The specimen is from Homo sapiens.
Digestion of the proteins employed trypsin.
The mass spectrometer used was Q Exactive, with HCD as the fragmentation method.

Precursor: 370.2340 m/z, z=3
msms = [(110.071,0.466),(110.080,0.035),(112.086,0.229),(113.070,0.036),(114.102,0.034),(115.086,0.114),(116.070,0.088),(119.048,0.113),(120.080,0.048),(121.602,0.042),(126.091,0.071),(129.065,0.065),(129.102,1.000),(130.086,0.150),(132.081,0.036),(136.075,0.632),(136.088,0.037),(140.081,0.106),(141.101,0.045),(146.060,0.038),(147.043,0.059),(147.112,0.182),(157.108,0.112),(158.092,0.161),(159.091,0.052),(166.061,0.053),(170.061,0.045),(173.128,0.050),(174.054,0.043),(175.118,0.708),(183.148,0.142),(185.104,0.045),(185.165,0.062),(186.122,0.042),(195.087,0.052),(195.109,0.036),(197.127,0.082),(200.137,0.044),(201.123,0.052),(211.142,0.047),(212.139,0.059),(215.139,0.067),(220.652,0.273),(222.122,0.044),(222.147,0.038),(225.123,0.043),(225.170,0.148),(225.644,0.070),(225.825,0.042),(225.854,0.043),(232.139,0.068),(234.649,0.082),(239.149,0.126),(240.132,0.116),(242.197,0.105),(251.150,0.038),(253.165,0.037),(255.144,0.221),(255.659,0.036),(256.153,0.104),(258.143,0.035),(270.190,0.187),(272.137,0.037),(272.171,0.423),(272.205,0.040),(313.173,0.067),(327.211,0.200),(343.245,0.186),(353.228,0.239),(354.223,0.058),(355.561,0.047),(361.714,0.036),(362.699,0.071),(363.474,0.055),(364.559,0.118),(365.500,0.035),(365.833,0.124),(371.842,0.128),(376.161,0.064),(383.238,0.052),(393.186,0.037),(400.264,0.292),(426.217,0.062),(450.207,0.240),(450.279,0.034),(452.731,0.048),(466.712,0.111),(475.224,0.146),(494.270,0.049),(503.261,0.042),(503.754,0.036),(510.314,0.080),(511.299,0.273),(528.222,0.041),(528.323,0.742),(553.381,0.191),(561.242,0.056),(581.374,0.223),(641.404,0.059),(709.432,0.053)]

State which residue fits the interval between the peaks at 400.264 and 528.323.
Subtraction gives 128.059, which matches the residue mass of glutamine (Q) (128.059).

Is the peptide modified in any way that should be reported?
No, nothing to report.

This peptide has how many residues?
A total of 9 residues.

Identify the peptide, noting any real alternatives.
1. RITPIQKPR (near certain)

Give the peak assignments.
112.086: imm R-NH3; 157.108: y1-H2O; 158.092: y1-NH3; 175.118: y1; 186.122: b3^2; 225.644: b4-H2O^2; 234.649: b4^2; 242.197: a2; 253.165: b2-NH3; 255.144: y2-NH3; 256.153: y4-NH3^2; 270.190: b2; 272.171: y2; 343.245: a3; 353.228: b3-H2O; 364.559: precursor-NH3^3; 383.238: y3-NH3; 400.264: y3; 450.279: b4-H2O; 510.314: y4-H2O; 511.299: y4-NH3; 528.323: y4; 553.381: a5; 581.374: b5; 641.404: y5; 709.432: b6

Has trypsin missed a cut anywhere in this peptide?
Yes, 1; the enzyme did not cut after R1.

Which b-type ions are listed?
b2, b3, b4, b5 and b6.

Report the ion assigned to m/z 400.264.
m/z 400.264 = y3; the last 3 residues (KPR), charge 1+.

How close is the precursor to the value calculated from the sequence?
The error is -6.7 ppm relative to the theoretical m/z of 370.2365.